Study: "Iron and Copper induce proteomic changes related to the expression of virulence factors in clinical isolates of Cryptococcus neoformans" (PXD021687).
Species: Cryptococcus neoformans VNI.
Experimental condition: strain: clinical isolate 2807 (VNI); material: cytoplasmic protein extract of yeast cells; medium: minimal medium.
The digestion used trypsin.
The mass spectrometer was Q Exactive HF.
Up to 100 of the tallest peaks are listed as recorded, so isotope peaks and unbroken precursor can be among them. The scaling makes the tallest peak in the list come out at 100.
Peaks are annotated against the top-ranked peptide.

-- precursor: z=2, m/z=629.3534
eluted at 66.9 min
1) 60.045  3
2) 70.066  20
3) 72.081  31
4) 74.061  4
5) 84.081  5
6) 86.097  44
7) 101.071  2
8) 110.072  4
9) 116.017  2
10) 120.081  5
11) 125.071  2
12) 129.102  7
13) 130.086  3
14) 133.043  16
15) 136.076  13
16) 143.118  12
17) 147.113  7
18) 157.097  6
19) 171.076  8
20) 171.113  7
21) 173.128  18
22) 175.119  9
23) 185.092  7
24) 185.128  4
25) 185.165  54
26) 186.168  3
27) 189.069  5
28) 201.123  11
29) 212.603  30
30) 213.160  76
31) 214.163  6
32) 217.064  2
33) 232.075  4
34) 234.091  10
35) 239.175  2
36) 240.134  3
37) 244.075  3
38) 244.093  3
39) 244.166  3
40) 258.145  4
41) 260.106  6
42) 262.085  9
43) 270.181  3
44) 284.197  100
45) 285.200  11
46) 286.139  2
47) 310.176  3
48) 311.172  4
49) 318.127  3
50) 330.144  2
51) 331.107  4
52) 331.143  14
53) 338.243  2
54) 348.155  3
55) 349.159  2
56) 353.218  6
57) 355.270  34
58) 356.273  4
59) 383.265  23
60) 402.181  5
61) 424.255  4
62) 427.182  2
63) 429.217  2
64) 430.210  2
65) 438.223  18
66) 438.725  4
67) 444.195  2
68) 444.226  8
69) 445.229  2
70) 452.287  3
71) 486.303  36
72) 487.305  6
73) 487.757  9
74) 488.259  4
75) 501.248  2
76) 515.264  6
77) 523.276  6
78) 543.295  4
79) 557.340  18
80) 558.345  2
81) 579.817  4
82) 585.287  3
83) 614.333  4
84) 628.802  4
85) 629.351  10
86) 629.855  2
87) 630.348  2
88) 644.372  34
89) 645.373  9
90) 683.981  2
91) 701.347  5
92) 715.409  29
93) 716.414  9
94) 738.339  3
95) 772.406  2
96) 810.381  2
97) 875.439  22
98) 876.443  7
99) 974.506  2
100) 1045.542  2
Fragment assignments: y1 175.119; y4 486.303; y5 557.340; y6 644.372; y7 715.409; y8 875.439; y8²⁺ 438.223; y9 974.506; y9²⁺ 487.757; y10 1045.542; y10²⁺ 523.276; y11²⁺ 579.817; b2 213.160; b3 284.197; b4 383.265; b5 543.295; b6 614.333; b8 772.406; y8-H2O²⁺ 429.217; a2 185.165; a4 355.270; prec²⁺ 629.351; AV-CO internal 143.118; AV internal 171.113; LA internal 185.128; C[+57.0215]A internal 232.075; VC[+57.0215] internal 260.106; AVC[+57.0215] internal 331.143; AVC[+57.0215]A internal 402.181; LAVC[+57.0215] internal 444.226; imm. S 60.045; imm. P 70.066; imm. V 72.081; imm. T 74.061; imm. L/I 86.097; imm. C(cam) 133.043; a2 13C 186.168; b2 13C 214.163; b3 13C 285.200; a4 13C 356.273; y8²⁺ 13C 438.725; LAVC[+57.0215] internal 13C 445.229; y4 13C 487.305; y9²⁺ 13C 488.259; y5 13C 558.345; prec²⁺ 13C 629.855; y6 13C 645.373; y7 13C 716.414; y8 13C 876.443
Top candidate: VLAVC[+57.0215]ASAPTLR
Posterior probability: 99%
Modified residues: carbamidomethylation on C5
Calculated monoisotopic mass: 1256.6911 Da
Precursor mass error: +0.9 ppm
Share of listed intensity explained: 75%
Cleavages seen: 9 of 11
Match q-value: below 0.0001
Protein match: Bifunctional purine biosynthetic protein ADE5,7 (ADE57, J9VYP5)
Protein positions: 404-415
Taxon: Cryptococcus neoformans
Neutral mass: 1256.692 Da